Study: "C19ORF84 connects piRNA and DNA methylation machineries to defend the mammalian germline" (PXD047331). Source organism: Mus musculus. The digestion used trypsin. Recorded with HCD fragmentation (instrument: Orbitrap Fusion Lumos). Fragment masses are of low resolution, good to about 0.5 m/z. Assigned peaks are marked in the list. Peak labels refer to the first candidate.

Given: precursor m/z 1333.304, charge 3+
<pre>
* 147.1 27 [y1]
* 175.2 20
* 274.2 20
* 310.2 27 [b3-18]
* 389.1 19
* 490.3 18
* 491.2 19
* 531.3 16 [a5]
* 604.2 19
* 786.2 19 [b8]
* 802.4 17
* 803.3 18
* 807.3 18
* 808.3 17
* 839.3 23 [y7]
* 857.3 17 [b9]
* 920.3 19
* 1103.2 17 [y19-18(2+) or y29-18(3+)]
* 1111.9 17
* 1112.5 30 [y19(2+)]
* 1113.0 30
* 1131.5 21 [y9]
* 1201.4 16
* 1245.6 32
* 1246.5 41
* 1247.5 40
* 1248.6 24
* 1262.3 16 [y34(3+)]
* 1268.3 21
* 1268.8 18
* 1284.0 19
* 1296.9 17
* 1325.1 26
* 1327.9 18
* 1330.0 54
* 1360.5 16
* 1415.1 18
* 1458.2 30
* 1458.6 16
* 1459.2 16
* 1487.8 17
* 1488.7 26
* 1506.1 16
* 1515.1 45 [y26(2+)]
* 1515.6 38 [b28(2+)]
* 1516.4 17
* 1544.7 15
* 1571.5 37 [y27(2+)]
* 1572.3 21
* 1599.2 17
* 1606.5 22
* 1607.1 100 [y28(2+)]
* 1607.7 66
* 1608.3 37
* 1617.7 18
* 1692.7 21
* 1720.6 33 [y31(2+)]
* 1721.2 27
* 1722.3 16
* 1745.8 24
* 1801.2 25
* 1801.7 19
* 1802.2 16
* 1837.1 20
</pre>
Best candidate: LTLAC[Carbamidomethyl]GGIALNSFDDLNPDC[Carbamidomethyl]LGHAELVYEYTLGEEK
Match confidence: very likely
Alternatives: none
Mods: carbamidomethylation on C5 and carbamidomethylation on C20
Elemental formula: C175H269N43O60S2
Intensity explained: 29%
Cleavages seen: 10 of 35
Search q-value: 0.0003
Protein: T-complex protein 1 subunit zeta (Cct6a, Q52KG9)
Protein's organism: Mus musculus
Residues whose order the peaks leave open: L1-T2, L3-C5, G6-I8, N11-N17, P18-V27, Y30-E35